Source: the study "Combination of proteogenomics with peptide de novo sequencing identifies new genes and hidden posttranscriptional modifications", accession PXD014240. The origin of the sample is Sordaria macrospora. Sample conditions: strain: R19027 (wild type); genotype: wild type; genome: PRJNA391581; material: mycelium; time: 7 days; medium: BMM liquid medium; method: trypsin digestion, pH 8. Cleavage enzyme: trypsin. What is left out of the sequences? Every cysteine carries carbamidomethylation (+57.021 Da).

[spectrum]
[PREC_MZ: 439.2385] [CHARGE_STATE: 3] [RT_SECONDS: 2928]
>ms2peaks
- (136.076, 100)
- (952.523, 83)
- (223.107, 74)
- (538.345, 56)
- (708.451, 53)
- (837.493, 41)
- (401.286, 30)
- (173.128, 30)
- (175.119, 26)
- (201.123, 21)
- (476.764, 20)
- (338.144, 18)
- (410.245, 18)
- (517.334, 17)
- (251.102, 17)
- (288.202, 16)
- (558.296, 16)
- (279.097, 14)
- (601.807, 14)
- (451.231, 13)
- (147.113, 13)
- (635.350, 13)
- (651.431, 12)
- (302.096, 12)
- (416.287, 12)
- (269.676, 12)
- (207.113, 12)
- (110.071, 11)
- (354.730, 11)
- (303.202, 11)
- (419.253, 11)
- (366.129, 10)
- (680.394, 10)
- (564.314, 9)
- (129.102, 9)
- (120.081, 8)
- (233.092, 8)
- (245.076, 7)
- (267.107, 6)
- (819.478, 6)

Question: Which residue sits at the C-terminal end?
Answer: That is arginine (R).

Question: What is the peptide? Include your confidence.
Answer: LSYDEGLHLIR
Probability correct: 0.99

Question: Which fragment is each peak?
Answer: H immonium at 110.071, Y immonium at 136.076, a2 at 173.128, y1 at 175.119, b2 at 201.123, internal SY-CO at 223.107, internal SY-H2O at 233.092, internal DE at 245.076, internal SY at 251.102, y4^2+ at 269.676, internal YD at 279.097, y2 at 288.202, internal DEG at 302.096, y6^2+ at 354.730, internal SYD at 366.129, y3 at 401.286, y7-H2O^2+ at 410.245, y7^2+ at 419.253, y8^2+ at 476.764, y4 at 538.345, y9^2+ at 558.296, y10^2+ at 601.807, y5 at 651.431, y6 at 708.451, y7-H2O at 819.478, y7 at 837.493, y8 at 952.523
Likely co-fragmented peptide: EHALLAYTLGVK, 3+, precursor 438.92. Ions: y1 at 147.113, b2 at 267.107, y3 at 303.202, b3 at 338.144, y4 at 416.287, b4 at 451.231, y5 at 517.334, b5 at 564.314, b6 at 635.350, y6 at 680.394